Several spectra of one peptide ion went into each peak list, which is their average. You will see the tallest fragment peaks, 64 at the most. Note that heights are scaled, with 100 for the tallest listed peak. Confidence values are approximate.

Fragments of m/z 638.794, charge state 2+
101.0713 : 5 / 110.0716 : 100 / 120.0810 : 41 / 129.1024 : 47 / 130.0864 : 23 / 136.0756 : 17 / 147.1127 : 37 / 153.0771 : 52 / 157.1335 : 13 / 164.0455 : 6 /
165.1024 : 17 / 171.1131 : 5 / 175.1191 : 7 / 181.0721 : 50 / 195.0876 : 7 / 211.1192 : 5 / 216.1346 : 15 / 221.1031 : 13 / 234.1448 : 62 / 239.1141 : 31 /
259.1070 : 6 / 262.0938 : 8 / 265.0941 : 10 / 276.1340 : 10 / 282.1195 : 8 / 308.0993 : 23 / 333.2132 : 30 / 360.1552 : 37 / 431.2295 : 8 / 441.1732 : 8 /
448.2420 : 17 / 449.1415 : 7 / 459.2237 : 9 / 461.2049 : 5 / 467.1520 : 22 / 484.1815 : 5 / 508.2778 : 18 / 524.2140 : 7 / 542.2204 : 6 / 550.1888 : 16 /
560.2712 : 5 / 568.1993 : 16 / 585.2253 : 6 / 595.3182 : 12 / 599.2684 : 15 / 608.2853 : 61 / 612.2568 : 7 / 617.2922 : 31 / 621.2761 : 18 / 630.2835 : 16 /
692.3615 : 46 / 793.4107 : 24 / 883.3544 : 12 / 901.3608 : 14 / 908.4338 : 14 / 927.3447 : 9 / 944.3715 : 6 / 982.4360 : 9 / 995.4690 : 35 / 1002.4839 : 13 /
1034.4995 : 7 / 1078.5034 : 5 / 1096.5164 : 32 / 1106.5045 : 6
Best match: [+43.0058]-HTSDTPFDVSK
Reliability: near certain, 99%
Formula: C54H81N15O21
Protein's organism: Escherichia coli
Marked peaks:
101.0713 : 5 n/a / 110.0716 : 100 H immonium / 120.0810 : 41 F immonium / 129.1024 : 47 y1-H2O / 130.0864 : 23 y1-NH3 / 136.0756 : 17 n/a / 147.1127 : 37 y1 / 153.0771 : 52 a1 / 157.1335 : 13 n/a / 164.0455 : 6 n/a /
165.1024 : 17 n/a / 171.1131 : 5 n/a / 175.1191 : 7 n/a / 181.0721 : 50 b1 / 195.0876 : 7 n/a / 211.1192 : 5 n/a / 216.1346 : 15 y2-H2O / 221.1031 : 13 n/a / 234.1448 : 62 y2 / 239.1141 : 31 n/a /
259.1070 : 6 n/a / 262.0938 : 8 n/a / 265.0941 : 10 n/a / 276.1340 : 10 n/a / 282.1195 : 8 b2 / 308.0993 : 23 n/a / 333.2132 : 30 y3 / 360.1552 : 37 internal PFD / 431.2295 : 8 n/a / 441.1732 : 8 n/a /
448.2420 : 17 y4 / 449.1415 : 7 n/a / 459.2237 : 9 internal PFDV / 461.2049 : 5 internal DTPF / 467.1520 : 22 n/a / 484.1815 : 5 b4 / 508.2778 : 18 n/a / 524.2140 : 7 n/a / 542.2204 : 6 n/a / 550.1888 : 16 n/a /
560.2712 : 5 n/a / 568.1993 : 16 n/a / 585.2253 : 6 b5 / 595.3182 : 12 n/a / 599.2684 : 15 n/a / 608.2853 : 61 n/a / 612.2568 : 7 n/a / 617.2922 : 31 n/a / 621.2761 : 18 n/a / 630.2835 : 16 parent-NH3^2 /
692.3615 : 46 y6 / 793.4107 : 24 y7 / 883.3544 : 12 n/a / 901.3608 : 14 n/a / 908.4338 : 14 y8 / 927.3447 : 9 n/a / 944.3715 : 6 b8 / 982.4360 : 9 n/a / 995.4690 : 35 y9 / 1002.4839 : 13 n/a /
1034.4995 : 7 n/a / 1078.5034 : 5 y10-H2O / 1096.5164 : 32 y10 / 1106.5045 : 6 n/a

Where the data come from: Organism(s): Escherichia coli. Peptides were fragmented with HCD.